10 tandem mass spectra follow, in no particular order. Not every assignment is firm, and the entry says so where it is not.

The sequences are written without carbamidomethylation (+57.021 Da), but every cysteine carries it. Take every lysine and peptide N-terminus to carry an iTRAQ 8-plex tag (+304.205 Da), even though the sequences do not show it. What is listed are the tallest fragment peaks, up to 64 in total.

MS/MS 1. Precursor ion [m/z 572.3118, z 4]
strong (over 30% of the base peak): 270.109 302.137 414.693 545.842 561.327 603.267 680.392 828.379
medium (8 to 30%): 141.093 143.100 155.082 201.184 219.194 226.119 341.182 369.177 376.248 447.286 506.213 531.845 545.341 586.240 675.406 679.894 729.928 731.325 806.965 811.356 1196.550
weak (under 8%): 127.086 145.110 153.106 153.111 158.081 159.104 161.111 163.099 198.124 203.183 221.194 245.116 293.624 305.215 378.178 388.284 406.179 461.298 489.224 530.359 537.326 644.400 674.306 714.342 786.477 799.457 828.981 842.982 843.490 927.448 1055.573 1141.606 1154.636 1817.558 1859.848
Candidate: AANPKPGDVPGAPGCRN (99%)
Elemental formula: C83[13C]14H160N30[15N]2O29S | Monoisotopic mass: 2285.2160 Da
Peaks accounted for: 127.086 [PG-CO internal], 155.082 [PG internal], 226.119 [PGA internal], 270.109 [PGD internal], 293.624 [y5-NH3++], 302.137 [y5++], 305.215 [cleaved tag], 369.177 [PGDV internal], 376.248 [b1], 406.179 [y8-NH3++], 414.693 [y8++], 447.286 [b2], 506.213 [y4], 530.359 [PK internal], 537.326 [b5-NH3++], 545.842 [b5++], 561.327 [b3], 586.240 [y5-NH3], 603.267 [y5], 644.400 [NPK internal], 674.306 [y6], 680.392 [b8++], 729.928 [b9++], 731.325 [y7], 799.457 [PKPGD internal], 806.965 [b11++], 811.356 [y8-NH3], 828.379 [y8], 927.448 [y9], 1196.550 [y12]

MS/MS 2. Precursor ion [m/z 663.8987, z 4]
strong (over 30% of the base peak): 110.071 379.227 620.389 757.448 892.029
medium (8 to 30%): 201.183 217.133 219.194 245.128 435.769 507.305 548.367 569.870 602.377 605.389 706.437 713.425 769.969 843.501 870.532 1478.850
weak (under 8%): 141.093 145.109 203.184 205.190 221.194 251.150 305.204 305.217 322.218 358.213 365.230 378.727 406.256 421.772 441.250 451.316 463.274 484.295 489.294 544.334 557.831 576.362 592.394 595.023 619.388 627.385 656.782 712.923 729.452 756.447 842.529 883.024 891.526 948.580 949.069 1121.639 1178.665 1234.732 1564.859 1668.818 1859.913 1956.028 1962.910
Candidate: TTIHLPFITADKTGPK (99%)
Elemental formula: C101[13C]21H202N29[15N]3O32 | Monoisotopic mass: 2651.5779 Da
Peaks accounted for: 110.071 [immonium H], 217.133 [PF-CO internal], 245.128 [PF internal], 251.150 [IH internal], 305.217 [cleaved tag], 358.213 [LPF internal], 379.227 [b4++], 406.256 [b1], 435.769 [b5++], 451.316 [y1], 484.295 [b6++], 489.294 [b2-H2O], 507.305 [b2], 548.367 [y2], 557.831 [b7++], 569.870 [y5++], 592.394 [a3], 595.023 [y11+++], 602.377 [b3-H2O], 605.389 [y3], 620.389 [b3], 627.385 [y6++], 706.437 [y4], 713.425 [y8++], 729.452 [a4], 757.448 [b4], 769.969 [y9++], 842.529 [a5], 843.501 [y10++], 870.532 [b5], 883.024 [y11-H2O++], 892.029 [y11++]

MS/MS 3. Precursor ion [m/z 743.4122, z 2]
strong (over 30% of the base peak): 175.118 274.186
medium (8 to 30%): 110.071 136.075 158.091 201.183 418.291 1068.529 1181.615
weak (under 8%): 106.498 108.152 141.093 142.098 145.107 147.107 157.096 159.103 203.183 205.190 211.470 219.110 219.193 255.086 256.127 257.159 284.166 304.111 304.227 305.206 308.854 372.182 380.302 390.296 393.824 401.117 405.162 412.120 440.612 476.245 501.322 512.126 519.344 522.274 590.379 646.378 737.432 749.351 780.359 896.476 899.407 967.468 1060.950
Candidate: LTAFATTSDVR (99%)
Elemental formula: C58[13C]7H108N17[15N]O21 | Monoisotopic mass: 1484.8142 Da
Peaks accounted for: 158.091 [y1-NH3], 175.118 [y1], 219.110 [AF internal], 257.159 [y2-NH3], 274.186 [y2], 304.111 [TSD internal], 305.206 [cleaved tag], 372.182 [y3-NH3], 390.296 [a1], 405.162 [TTSD internal], 418.291 [b1], 476.245 [y4], 501.322 [b2-H2O], 519.344 [b2], 590.379 [b3], 737.432 [b4], 967.468 [y9], 1068.529 [y10]

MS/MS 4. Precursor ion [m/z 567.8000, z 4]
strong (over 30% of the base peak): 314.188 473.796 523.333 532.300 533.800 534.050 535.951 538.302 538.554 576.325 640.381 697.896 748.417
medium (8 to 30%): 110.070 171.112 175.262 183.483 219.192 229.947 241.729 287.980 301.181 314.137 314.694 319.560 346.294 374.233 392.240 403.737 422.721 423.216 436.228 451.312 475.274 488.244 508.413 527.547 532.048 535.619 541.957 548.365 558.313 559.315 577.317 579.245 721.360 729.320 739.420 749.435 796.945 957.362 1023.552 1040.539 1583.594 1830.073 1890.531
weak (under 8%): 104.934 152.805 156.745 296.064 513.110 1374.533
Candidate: ST[+79.9663]TVTDKTT[+79.9663]NK (25%); or ST[+79.9663]TVTDKT[+79.9663]TNK (20%); or S[+79.9663]TTVTDKTT[+79.9663]NK (5%); or STT[+79.9663]VTDKTT[+79.9663]NK (5%)
Peaks accounted for for the leading candidate: 392.240 [b1], 451.312 [y1], 475.274 [b2-H3PO4], 532.300 [y8+++], 576.325 [b3-H3PO4], 640.381 [y5++], 697.896 [y6++], 739.420 [y7-H2O++], 748.417 [y7++], 749.435 [y4-H3PO4]

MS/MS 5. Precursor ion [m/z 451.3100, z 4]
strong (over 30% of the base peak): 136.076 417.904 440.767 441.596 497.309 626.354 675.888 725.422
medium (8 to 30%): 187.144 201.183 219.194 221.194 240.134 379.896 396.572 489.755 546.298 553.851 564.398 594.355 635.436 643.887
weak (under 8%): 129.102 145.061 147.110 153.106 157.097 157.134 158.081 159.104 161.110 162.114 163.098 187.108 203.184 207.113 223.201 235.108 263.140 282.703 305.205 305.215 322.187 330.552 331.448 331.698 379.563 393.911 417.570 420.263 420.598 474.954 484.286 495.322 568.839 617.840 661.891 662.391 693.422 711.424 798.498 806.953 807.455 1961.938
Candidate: no reliable match

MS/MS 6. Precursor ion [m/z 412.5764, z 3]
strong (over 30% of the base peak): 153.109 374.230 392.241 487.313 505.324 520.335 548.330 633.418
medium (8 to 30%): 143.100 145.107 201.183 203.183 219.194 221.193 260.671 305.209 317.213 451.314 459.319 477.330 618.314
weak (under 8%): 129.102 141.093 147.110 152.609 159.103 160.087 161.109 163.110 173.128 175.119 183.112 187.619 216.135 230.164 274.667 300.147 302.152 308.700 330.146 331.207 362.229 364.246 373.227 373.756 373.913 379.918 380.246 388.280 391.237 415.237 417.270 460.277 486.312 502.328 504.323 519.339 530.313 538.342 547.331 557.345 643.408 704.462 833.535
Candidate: no reliable match

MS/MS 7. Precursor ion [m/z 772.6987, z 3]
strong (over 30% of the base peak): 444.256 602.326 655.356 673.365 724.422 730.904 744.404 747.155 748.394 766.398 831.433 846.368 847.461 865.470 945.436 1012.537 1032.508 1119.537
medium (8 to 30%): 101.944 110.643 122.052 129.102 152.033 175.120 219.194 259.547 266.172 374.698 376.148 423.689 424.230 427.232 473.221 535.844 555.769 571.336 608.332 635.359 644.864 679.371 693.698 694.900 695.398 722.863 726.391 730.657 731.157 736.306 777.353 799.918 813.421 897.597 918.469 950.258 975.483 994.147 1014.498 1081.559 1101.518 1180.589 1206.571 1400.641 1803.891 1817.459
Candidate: SFS[+79.9663]ASVFSSGGSSAAGTPTAR (50%); or S[+79.9663]FSASVFSSGGSSAAGTPTAR (45%)
Peaks accounted for for the leading candidate: 175.120 [y1], 427.232 [y4-NH3], 444.256 [y4], 602.326 [y6], 608.332 [b3-H3PO4], 655.356 [y7-H2O], 673.365 [y7], 679.371 [b4-H3PO4], 726.391 [y8-H2O], 744.404 [y8], 766.398 [b5-H3PO4], 777.353 [b4], 813.421 [y9-H2O], 831.433 [y9], 846.368 [b5-H2O], 865.470 [b6-H3PO4], 918.469 [y10], 945.436 [b6-H2O], 975.483 [y11], 1012.537 [b7-H3PO4], 1014.498 [y12-H2O], 1032.508 [y12], 1101.518 [y13-H2O], 1119.537 [y13], 1206.571 [y14]

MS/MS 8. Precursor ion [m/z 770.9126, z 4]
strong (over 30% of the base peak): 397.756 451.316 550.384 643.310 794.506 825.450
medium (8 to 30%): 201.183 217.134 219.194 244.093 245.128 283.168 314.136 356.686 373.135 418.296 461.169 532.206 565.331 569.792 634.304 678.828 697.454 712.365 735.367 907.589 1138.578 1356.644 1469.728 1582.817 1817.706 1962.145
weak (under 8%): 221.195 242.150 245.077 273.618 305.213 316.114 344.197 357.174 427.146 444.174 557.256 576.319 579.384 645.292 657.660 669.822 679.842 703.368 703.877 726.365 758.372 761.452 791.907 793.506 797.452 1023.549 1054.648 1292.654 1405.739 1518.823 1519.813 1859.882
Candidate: LM[+15.9949]M[+15.9949]LPTDM[+15.9949]ALIQDEAFLPFVK with an M+1 precursor (95%)
Elemental formula: C126[13C]14H227N29[15N]2O39S3 | Monoisotopic mass: 3078.6305 Da
Peaks accounted for: 217.134 [PF-CO internal], 242.150 [IQ internal], 244.093 [QD internal], 245.077 [DE internal], 245.128 [PF internal], 305.213 [cleaved tag], 314.136 [PTD internal], 316.114 [DEA internal], 344.197 [PFV internal], 357.174 [IQD internal], 373.135 [QDE internal], 397.756 [y4++], 418.296 [b1], 444.174 [QDEA internal], 451.316 [y1], 461.169 [PTDM[+15.9949] internal], 532.206 [PTDM[+15.9949]A internal], 550.384 [y2], 565.331 [b2], 645.292 [PTDM[+15.9949]AL internal], 697.454 [y3], 712.365 [b3], 761.452 [b4-CH4SO], 794.506 [y4], 797.452 [a4], 825.450 [b4], 907.589 [y5], 1023.549 [b6], 1054.648 [y6], 1138.578 [b7], 1292.654 [b9-CH4SO], 1356.644 [b9], 1405.739 [b10-CH4SO], 1469.728 [b10], 1518.823 [b11-CH4SO], 1519.813 [b11-CH4SO M+1], 1582.817 [b11]

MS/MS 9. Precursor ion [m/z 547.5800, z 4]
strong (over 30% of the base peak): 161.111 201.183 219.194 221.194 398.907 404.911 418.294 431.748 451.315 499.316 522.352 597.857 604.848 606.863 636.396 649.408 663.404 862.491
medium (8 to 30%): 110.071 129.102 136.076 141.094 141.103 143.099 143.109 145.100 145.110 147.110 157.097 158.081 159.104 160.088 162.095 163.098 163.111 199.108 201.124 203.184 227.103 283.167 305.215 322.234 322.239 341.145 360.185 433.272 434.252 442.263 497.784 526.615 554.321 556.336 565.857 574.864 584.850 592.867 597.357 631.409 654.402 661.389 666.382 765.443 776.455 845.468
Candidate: IM[+15.9949]KNTLPENAK (99%)
Elemental formula: C75[13C]21H167N24[15N]3O27S | Monoisotopic mass: 2186.2861 Da
Peaks accounted for: 199.108 [PE-CO internal], 227.103 [PE internal], 305.215 [cleaved tag], 341.145 [PEN internal], 418.294 [b1], 431.748 [y5++], 451.315 [y1], 499.316 [b3++], 522.352 [y2], 556.336 [b4++], 597.857 [b5-H2O++], 606.863 [b5++], 636.396 [y3], 654.402 [b6-H2O++], 663.404 [b6++], 765.443 [y4], 776.455 [b8++], 845.468 [y5-NH3], 862.491 [y5]

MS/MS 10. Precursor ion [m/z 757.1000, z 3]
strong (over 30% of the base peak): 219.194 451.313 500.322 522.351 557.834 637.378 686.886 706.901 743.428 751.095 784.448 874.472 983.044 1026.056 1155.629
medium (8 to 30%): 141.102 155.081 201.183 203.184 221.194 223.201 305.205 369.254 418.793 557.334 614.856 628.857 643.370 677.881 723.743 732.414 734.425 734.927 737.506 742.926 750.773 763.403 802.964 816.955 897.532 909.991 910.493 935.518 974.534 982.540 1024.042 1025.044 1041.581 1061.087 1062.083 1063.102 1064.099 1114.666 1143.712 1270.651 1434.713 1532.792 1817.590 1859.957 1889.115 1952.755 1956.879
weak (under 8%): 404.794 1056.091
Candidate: KVYDNGSLFDAK (99%)
Elemental formula: C82[13C]21H165N24[15N]3O29 | Monoisotopic mass: 2268.2882 Da
Peaks accounted for: 305.205 [cleaved tag], 369.254 [b1++], 418.793 [b2++], 451.313 [y1], 500.322 [b3++], 522.351 [y2], 557.834 [b4++], 614.856 [b5++], 637.378 [y3], 643.370 [b6++], 677.881 [b7-H2O++], 686.886 [b7++], 734.425 [b8-H2O++], 734.927 [b8-NH3++], 737.506 [b1], 743.428 [b8++], 751.095 [parent-H2O+++], 784.448 [y4], 816.955 [b9++], 874.472 [b10++], 897.532 [y5], 909.991 [b11++], 910.493 [b11++ M+1], 1041.581 [y7], 1114.666 [b4], 1155.629 [y8], 1270.651 [y9], 1532.792 [y11]

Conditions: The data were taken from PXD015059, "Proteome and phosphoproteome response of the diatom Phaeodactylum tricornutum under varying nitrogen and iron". The sample is from Phaeodactylum tricornutum. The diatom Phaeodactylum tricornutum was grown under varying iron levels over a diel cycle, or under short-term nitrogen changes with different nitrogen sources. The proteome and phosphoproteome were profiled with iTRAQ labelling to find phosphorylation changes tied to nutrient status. The mass spectrometer used for acquisition was LTQ Orbitrap Velos.